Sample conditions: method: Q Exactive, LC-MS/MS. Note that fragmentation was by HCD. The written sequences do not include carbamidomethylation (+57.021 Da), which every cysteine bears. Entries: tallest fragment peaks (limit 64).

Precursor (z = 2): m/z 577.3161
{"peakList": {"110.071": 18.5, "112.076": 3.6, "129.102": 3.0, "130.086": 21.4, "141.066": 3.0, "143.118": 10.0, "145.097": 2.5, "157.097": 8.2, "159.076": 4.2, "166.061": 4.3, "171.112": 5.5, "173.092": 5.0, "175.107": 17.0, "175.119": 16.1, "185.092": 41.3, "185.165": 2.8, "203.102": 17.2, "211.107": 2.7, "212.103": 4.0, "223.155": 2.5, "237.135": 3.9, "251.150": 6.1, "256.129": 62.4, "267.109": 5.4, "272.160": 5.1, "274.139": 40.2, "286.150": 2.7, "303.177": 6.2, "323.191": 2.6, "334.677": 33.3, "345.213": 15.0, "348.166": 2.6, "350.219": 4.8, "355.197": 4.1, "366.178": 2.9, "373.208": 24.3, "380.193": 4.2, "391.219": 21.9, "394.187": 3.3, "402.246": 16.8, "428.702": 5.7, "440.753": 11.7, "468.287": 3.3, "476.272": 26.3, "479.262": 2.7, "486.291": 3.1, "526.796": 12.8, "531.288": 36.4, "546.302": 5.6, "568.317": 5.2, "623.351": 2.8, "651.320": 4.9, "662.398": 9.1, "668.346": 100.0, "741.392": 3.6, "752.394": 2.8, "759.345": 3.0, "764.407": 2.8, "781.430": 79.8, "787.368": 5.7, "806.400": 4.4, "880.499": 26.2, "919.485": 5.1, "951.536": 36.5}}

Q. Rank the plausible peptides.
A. TTAVIHEVQR
Probability: 90%

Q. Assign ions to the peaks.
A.
y5	668.346
y6	781.430
b3-H2O	256.129
b2-H2O	185.092
b3	274.139
y8	951.536
y4	531.288
y5(2+)	334.677
y8(2+)	476.272
y7	880.499
b4	373.208
y6(2+)	391.219
imm H	110.071
b2	203.102
a2	175.107
y3	402.246
y1	175.119
a4	345.213
y9(2+)	526.796
y7(2+)	440.753
internal AV-CO	143.118
y2	303.177
internal IH	251.150
internal AV	171.112
internal HE	267.109
precursor-H2O(2+)	568.317
internal TAV	272.160
internal TA	173.092
y5-NH3	651.320
internal VIH	350.219
internal IHE	380.193
b4-H2O	355.197
b5	486.291
internal HEV	366.178
b7	752.394
b6	623.351
y6-NH3	764.407
y2-NH3	286.150
internal VIHE	479.262
internal HEV-H2O	348.166
internal TA-CO	145.097
internal IH-CO	223.155

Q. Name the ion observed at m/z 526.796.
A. Identity of m/z 526.796: y9(2+) - the last 9 residues (TAVIHEVQR), charge 2+.

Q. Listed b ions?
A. b2, b3, b4, b5, b6 and b7.